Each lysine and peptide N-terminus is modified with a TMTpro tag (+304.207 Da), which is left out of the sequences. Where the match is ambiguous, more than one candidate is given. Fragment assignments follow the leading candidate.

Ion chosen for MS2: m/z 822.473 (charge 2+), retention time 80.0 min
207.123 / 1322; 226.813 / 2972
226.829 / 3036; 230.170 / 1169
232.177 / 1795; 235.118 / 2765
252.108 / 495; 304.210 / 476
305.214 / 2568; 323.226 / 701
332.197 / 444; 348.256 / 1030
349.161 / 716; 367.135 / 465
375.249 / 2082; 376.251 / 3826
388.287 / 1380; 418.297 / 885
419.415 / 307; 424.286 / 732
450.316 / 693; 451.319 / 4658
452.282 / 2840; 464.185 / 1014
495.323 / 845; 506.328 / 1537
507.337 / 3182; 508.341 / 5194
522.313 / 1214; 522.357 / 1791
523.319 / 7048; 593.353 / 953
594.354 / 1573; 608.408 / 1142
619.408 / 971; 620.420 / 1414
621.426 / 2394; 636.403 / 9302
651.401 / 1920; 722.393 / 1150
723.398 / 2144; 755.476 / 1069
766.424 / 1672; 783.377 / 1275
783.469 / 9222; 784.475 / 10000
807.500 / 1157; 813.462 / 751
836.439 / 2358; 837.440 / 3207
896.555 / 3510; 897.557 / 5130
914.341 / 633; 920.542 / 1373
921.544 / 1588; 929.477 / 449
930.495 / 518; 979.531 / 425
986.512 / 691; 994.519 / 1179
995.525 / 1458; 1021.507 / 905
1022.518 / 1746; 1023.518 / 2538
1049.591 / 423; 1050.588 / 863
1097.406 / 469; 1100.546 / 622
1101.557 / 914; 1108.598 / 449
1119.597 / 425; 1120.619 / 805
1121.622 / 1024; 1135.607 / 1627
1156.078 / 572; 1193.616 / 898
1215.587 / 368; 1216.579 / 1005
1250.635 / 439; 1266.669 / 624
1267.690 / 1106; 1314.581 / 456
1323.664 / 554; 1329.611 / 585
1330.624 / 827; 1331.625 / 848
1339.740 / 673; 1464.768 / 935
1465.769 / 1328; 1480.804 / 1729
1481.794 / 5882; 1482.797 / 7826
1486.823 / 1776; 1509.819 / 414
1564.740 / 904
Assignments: 523.319 -> b(2) | 508.341 -> y(2) | 451.319 -> y(1) | 376.251 -> b(1) | 837.440 -> b(5) | 305.214 -> cleaved tag | 1023.518 -> b(6) | 621.426 -> y(3) | 723.398 -> b(4) | 921.544 -> y(5) | 594.354 -> b(3) | 995.525 -> a(6) | 807.500 -> y(4) | 348.256 -> a(1) | 1121.622 -> y(7) | 1193.616 -> b(8) | 1050.588 -> y(6) | 495.323 -> a(2) | 813.462 -> p-18^2
Potential peptides: {"AFAENWLGK": 0.99}
Modifications: only the fixed ones | Formula: C65[13C]14H120N14[15N]4O19 | Matched intensity: 26% | Cleavages seen: 8 of 8

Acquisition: The protease used was trypsin. The peptides were measured on Orbitrap Fusion Lumos.